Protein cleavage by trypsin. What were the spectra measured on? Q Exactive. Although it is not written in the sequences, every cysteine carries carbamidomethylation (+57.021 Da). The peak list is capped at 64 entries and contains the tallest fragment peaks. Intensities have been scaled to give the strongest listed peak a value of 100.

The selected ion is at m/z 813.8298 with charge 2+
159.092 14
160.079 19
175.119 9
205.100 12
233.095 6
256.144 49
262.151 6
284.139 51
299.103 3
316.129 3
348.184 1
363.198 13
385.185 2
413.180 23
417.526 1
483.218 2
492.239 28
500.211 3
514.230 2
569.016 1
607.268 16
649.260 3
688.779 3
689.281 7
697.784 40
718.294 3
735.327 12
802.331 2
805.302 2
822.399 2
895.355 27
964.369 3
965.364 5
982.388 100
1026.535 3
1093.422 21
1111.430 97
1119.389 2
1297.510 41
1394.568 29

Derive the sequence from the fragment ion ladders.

The precursor has m/z 813.8298 and charge 2+, which gives a neutral mass of 1625.645 Da.

Reading the y ions from the C-terminus, with water plus a proton (19.018) as the start:
y1 175.119: +156.101 = R
y2 262.151: +87.032 = S
y3 363.198: +101.047 = T
y4 492.239: +129.041 = E
y5 607.268: +115.029 = D
y6 735.327: +128.059 = Q
y7 895.355: +160.028 = C(+57.02)
y8 982.388: +87.033 = S
y9 1111.430: +129.042 = E
y10 1297.510: +186.080 = W
y11 1394.568: +97.058 = P
Taking the last y ion from MH+ leaves 232.08 = maybe M + T; order not shown

Partial sequence: [232.08]PWESCQDETSR.

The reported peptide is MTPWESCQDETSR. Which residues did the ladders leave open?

The gap of 232.08 is MT, calculated 232.088.
Its calculated mass is 1625.645 Da, and the precursor gives 1625.645.

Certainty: 99%
Marked peaks:
159.092 immonium W
175.119 y1
205.100 a2
233.095 b2
256.144 PW-CO internal
262.151 y2
284.139 PW internal
316.129 WE internal
363.198 y3
385.185 TPW internal
413.180 PWE internal
492.239 y4
500.211 PWES internal
514.230 TPWE internal
607.268 y5
649.260 y10++
688.779 y11-H2O++
697.784 y11++
718.294 y6-NH3
735.327 y6
895.355 y7
964.369 y8-H2O
965.364 y8-NH3
982.388 y8
1093.422 y9-H2O
1111.430 y9
1297.510 y10
1394.568 y11